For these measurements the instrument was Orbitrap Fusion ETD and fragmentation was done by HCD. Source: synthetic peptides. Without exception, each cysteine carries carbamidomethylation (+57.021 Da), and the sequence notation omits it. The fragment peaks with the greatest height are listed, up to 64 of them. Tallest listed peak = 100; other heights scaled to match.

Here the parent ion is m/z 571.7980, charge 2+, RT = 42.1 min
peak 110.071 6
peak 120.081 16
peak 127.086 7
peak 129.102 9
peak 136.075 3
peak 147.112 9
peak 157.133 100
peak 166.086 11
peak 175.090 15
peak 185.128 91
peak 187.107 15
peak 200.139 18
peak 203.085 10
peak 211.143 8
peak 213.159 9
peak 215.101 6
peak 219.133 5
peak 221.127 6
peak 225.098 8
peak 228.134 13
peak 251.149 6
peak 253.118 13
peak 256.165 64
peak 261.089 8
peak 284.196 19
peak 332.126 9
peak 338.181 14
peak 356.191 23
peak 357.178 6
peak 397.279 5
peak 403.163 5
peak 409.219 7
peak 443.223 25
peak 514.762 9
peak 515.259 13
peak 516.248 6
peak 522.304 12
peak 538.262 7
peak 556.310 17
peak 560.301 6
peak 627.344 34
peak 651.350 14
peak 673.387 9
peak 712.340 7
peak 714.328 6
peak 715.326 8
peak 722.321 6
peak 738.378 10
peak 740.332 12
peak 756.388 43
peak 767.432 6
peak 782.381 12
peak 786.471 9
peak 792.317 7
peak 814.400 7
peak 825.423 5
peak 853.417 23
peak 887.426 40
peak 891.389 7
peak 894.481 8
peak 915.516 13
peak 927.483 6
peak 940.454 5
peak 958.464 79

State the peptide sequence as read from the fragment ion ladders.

Taking the precursor at m/z 571.7980 with its charge of 2+, we get a neutral mass of 1141.581 Da.

The y ladder begins at 19.018 (water plus a proton) and is read from the C-terminus:
y2 219.133: +200.115 = a gap that fits L/I + S, or T + V (order open)
y3 356.191: +137.058 = H
y4 443.223: +87.032 = S
y5 556.310: +113.087 = L/I
y6 627.344: +71.034 = A
y7 756.388: +129.044 = E
y8 887.426: +131.038 = M
y9 958.464: +71.038 = A
Intact peptide (MH+) less the final y ion: 184.12 = a gap that fits A + L/I (order open)

b ions, from the N-terminus, starting at a proton (1.007):
b2 185.128: +184.121 = a gap that fits A + L/I (order open)
b3 256.165: +71.037 = A
b5 516.248: +260.083 = a gap that fits E + M (order open)

Together the steps give {184.121}AMEALSH{200.115}, with each open stretch written as its mass. L is written for L/I.

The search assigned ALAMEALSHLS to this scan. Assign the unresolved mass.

AL accounts for the 184.121 gap (calc. 184.121).
LS accounts for the 200.115 gap (calc. 200.116).
The whole peptide comes to 1141.580 Da, against 1141.581 measured.

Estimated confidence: almost certain
Peak identities:
mz,ion
110.071,Imm-H
157.133,a2
175.090,int AM-CO
185.128,b2
203.085,int AM
219.133,y2
225.098,int SH
251.149,int HL
256.165,b3
261.089,int ME
332.126,int AME
338.181,y3-H2O
356.191,y3
403.163,int AMEA
409.219,int ALSH
443.223,y4
516.248,b5
556.310,y5
627.344,y6
738.378,y7-H2O
756.388,y7
887.426,y8
940.454,y9-H2O
958.464,y9